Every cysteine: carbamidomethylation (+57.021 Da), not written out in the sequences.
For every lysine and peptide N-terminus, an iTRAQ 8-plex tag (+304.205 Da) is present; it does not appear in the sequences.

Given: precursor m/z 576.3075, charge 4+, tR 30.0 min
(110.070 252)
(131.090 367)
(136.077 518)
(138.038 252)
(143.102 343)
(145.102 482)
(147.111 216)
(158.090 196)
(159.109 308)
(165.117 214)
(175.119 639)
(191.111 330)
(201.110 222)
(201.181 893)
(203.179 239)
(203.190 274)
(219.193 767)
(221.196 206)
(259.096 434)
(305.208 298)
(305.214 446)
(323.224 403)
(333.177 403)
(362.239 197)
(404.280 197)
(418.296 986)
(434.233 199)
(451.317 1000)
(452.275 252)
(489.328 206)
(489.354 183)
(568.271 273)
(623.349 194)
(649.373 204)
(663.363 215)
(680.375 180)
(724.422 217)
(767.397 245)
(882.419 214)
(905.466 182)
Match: LAQSVTDGELEMADSK
Conf.: good
Other possibilities: none found
Mass error: +1.1 ppm
Intensity explained: 21%
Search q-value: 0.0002
Measured neutral mass: 2301.201 Da
Residues whose order the peaks leave open: Q3-M12, A13-S15
Peak annotations: 305.21 tag ion; 418.30 b1; 451.32 y1; 489.33 b2; 724.42 y4

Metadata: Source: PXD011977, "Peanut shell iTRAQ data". Taxon: Arachis hypogaea. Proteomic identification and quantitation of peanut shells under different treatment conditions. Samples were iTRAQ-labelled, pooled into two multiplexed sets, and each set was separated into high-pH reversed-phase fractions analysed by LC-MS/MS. Experimental condition: run type: fraction series; material: shell; extract: high-pH reversed-phase peptide fraction; itraq channels: mixed treatment conditions. Proteolysis: trypsin. Spectra were acquired on TripleTOF 5600.